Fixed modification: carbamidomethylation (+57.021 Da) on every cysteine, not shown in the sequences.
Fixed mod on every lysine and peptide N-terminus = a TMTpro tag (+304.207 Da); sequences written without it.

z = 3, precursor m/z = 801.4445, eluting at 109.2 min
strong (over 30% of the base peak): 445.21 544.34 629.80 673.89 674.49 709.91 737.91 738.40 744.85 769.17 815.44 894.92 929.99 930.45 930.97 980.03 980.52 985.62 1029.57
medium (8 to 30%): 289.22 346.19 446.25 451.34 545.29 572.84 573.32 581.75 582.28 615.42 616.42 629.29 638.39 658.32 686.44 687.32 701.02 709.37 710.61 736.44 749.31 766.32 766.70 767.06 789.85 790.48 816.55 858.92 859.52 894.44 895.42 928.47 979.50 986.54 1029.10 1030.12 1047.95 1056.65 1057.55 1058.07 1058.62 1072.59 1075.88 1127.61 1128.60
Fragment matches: 289.22: y2+; 346.19: y3+; 445.21: y4+; 544.34: y5+; 615.42: y6+; 686.44: y7+; 815.44: y8+; 928.47: y9+; 985.62: y10+; 1056.65: y11+; 1127.61: y12+; 673.89: b10++; 709.37: b11++; 738.40: b12++; 858.92: b14++; 894.92: b15++; 930.45: b16++; 980.03: b17++; 1029.57: b18++; 1057.55: b19++ or b7-H2O+; 446.25: y4+ M+1; 545.29: y5+ M+1; 816.55: y8+ M+1; 986.54: y10+ M+1
Assignment: LVETAEQSLAAGIEAAVVGNR (very high)
Mods: only the fixed ones | Molecular formula: C97[13C]7H177N27[15N]2O35 | Bond coverage: 11 of 20 | Organism: Streptomyces formicae

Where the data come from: The sample was obtained from Streptomyces formicae. The sample: material: whole-cell biomass; medium: SFM agar; time: 5 days growth. The proteins underwent trypsin digestion. Data were collected with CID fragmentation on Orbitrap Eclipse. Expect fragment mass errors of up to 0.5 m/z.